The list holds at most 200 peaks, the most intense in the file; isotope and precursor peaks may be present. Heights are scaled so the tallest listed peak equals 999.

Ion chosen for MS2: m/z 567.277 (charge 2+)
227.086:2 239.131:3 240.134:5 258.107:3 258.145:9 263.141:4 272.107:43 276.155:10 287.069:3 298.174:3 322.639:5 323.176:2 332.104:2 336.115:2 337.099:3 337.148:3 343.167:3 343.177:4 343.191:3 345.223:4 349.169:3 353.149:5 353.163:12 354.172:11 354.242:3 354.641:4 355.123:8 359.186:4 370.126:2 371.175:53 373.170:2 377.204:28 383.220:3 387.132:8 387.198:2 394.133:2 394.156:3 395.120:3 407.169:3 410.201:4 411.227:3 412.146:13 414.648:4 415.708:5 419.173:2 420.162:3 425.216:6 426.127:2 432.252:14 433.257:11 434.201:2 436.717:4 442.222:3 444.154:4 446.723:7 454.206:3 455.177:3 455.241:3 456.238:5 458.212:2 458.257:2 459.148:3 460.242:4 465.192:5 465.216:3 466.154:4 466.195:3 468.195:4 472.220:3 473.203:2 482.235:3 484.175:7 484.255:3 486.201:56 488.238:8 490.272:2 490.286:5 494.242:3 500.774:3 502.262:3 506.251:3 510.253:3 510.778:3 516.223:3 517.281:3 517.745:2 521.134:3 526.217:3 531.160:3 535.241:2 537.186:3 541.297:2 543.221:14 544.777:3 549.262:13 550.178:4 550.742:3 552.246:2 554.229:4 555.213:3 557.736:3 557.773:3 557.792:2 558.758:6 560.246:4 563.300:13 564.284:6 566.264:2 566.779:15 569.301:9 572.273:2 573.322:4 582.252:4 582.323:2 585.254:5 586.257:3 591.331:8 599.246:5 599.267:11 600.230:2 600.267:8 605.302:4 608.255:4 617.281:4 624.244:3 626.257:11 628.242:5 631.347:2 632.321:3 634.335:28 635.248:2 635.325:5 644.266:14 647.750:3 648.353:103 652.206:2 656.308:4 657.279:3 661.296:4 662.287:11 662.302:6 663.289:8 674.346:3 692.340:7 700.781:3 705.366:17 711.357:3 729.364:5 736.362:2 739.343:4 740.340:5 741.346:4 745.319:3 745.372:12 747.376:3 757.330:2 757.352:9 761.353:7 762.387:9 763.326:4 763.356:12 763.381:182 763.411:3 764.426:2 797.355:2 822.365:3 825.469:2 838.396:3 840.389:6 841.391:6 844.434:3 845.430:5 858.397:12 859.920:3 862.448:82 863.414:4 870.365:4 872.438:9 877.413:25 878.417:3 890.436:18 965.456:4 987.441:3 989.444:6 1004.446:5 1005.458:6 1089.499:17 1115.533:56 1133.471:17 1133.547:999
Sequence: C[+39.9949]KVDGTLTEK 0.75
Identified fragments:
| m/z | ion |
|---|---|
| 1133.55 | parent |
| 763.38 | y7 |
| 648.35 | y6 |
| 862.45 | y8 |
| 486.20 | b4 |
| 371.18 | b3 |
| 272.11 | b2 |
| 377.20 | y3 |
| 644.27 | b6 |
| 543.22 | b5 |
| 353.16 | b3-H2O |
| 745.37 | y7-H2O |
| 858.40 | b8 |
| 626.26 | b6-H2O |
| 276.16 | y2 |
| 757.35 | b7 |
| 258.15 | y2-H2O |
| 591.33 | y5 |
| 558.76 | parent-NH3++ |
| 841.39 | b8-H2O isotope |
| 840.39 | b8-H2O |
| 322.64 | b6++ |
| 845.43 | y8-NH3 |
| 490.29 | y4 |
| 739.34 | b7-H2O |
| 468.20 | b4-H2O |
| 573.32 | y5-H2O |
| 359.19 | y3-H2O |
| 343.18 | a3 |
| 844.43 | y8-H2O |
| 987.44 | b9 |
| 373.17 | int. VDGT |

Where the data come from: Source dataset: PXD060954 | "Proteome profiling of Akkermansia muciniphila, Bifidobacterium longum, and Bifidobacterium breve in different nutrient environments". Sample organism: Akkermansia muciniphila ATCC BAA-835. Conditions of this sample: strain: ATCC BAA-835; treatment: monoculture; medium: BHI base medium; material: cell pellet; time: 24 h. Enzyme used for proteolysis: trypsin. Acquisition was done on timsTOF Pro.